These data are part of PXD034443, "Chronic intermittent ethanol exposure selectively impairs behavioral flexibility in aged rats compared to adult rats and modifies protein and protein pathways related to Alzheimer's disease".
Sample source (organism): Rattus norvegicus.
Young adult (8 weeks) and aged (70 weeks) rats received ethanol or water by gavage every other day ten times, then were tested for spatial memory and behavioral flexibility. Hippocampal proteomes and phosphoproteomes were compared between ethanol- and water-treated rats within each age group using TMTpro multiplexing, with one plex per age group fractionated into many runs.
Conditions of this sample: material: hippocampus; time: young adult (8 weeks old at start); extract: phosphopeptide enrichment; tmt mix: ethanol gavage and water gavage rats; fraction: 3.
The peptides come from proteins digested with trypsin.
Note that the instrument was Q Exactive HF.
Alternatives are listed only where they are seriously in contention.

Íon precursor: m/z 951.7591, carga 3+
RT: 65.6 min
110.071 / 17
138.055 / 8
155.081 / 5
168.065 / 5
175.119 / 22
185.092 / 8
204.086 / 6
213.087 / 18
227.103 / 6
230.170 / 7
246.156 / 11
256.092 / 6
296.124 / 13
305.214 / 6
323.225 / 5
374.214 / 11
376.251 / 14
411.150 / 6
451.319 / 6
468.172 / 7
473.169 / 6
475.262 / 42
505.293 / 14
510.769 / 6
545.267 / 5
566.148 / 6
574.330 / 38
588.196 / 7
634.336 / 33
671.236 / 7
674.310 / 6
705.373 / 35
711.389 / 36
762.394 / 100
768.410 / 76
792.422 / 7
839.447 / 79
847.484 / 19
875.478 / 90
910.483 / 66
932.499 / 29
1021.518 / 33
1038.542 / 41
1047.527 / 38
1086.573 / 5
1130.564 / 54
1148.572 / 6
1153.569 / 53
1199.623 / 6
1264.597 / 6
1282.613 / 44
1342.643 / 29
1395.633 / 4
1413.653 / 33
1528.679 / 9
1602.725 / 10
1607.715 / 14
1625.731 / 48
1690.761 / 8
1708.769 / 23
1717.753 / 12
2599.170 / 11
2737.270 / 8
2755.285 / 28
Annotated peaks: b5 (762.394); b6 (875.478); y8 (839.447); y7 (768.410); y9 (910.483); b9-H3PO4 (1130.564); y11 (1153.569); y15 (1625.731); y12 (1282.613); y4 (475.262); y10 (1038.542); y5 (574.330); b8 (1047.527); y6 (711.389); b4 (705.373); y13 (1413.653); b3 (634.336); y10-NH3 (1021.518); b11-H3PO4 (1342.643); b7 (932.499); y16-H3PO4 (1708.769); y1 (175.119); a6 (847.484); int. PN(deam) (213.087); immonium H (110.071); b1 (376.251); b2 (505.293); y15-H2O (1607.715); b14-H3PO4 (1717.753); y2 (246.156); y3 (374.214); b13-H3PO4 (1602.725); y14 (1528.679); int. PN(deam)-CO (185.092); int. PN(deam)MED (588.196); whole tag (305.214); y12-H2O (1264.597); int. PN(deam)ME (473.169); y10-H2O++ (510.769); y13-H2O (1395.633)
Call: (tmtpro)-AEEAGIGDT(ph)PN(deam)MEDQAAGHVTQAR
P(correct): 90%
Other contenders: none
Formula: C107[13C]7H183N32[15N]2O47PS; Precursor mass error: -1.9 ppm